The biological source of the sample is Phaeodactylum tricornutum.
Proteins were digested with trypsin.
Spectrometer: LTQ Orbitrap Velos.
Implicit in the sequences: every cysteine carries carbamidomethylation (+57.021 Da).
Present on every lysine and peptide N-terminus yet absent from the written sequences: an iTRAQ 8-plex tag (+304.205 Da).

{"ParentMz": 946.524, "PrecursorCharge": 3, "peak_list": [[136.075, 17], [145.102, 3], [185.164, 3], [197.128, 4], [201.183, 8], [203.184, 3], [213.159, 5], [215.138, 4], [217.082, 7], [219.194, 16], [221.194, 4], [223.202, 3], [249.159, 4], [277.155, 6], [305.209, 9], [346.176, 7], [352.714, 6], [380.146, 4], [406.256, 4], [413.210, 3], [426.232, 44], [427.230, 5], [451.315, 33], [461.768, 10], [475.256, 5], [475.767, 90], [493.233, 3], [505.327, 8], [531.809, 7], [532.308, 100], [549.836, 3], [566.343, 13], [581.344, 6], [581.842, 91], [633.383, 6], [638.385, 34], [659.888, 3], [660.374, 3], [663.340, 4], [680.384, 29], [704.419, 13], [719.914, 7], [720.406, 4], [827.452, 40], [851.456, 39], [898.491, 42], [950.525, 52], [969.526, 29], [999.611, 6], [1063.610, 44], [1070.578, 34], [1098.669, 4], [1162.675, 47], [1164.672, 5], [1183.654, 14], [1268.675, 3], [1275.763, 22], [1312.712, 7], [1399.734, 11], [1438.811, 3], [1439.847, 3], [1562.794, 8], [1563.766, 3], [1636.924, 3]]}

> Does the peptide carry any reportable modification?
Affirmative: oxidation on M6.

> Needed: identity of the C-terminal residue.
Lysine (K)

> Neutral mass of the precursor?
2836.550 Da, i.e. (m/z − 1.00728) × 3.

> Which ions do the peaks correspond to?
- 136.08: imm Y
- 185.16: internal VL-CO
- 197.13: internal IT-H2O
- 213.16: internal VL
- 215.14: internal IT
- 217.08: internal SE
- 249.16: internal LY-CO
- 277.16: internal LY
- 305.21: whole tag
- 380.15: internal YSE
- 406.26: b1
- 451.32: y1
- 505.33: b2
- 566.34: y2
- 633.38: b4
- 680.38: y3
- 704.42: b5
- 827.45: y4
- 851.46: b6
- 898.49: y5
- 950.53: b7
- 969.53: y6
- 999.61: b8-CH4SO
- 1063.61: b8
- 1070.58: y7
- 1162.68: b9
- 1183.65: y8
- 1275.76: b10
- 1312.71: y9
- 1399.73: y10
- 1438.81: b11
- 1562.79: y11

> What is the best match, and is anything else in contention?
TVGAAM(ox)VLVLYSEITAAFNDK
Certainty: 0.99

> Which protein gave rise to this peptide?
ADP/ATP translocase (PTTT1_LOCUS19544, A0A8J9X2W8), residues 283 to 303.

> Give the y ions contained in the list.
y1, y2, y3, y4, y5, y6, y7, y8, y9, y10 and y11.

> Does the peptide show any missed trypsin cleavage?
The peptide contains none.

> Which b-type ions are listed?
b1, b2, b4, b5, b6, b7, b8, b9, b10 and b11.